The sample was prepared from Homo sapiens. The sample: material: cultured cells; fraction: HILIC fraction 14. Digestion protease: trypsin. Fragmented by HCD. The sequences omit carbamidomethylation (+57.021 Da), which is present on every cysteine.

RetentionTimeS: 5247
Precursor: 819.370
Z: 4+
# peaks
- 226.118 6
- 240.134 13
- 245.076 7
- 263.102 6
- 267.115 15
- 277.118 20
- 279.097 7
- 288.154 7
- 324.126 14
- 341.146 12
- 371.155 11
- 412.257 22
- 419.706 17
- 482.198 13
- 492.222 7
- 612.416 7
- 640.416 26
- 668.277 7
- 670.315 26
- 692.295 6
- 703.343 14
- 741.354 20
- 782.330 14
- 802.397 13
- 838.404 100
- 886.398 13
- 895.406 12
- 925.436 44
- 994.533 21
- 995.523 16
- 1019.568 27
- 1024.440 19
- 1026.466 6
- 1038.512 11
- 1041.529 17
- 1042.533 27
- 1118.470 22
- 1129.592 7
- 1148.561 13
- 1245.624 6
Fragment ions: 670.315 -> y6; 741.354 -> y7 +A; 838.404 -> y8 +P; 419.706 -> y8 2+; 925.436 -> y9 +S; 1038.512 -> y10 +L; 324.126 -> b3 +HGE; 482.198 -> b5 +SA; 668.277 -> b6 +W; 895.406 -> b8 +NL; 1024.440 -> b9 +E; 886.398 -> b15 2+; 1118.470 -> b19 2+; 226.118 -> int PAG; 279.097 -> int YD; 492.222 -> int PAGHE
Best candidate: HGESAWNLENRFSGWYDADLSPAGHEEAK as its M+1 isotope
Chance of being right: 0.90
Monoisotopic mass: 3272.4548 Da | Share of listed intensity explained: 50% | Order not fixed by the main ion series: H1-E3, S4-A5, N7-L8, N10-W15, Y16-D19, G24-K29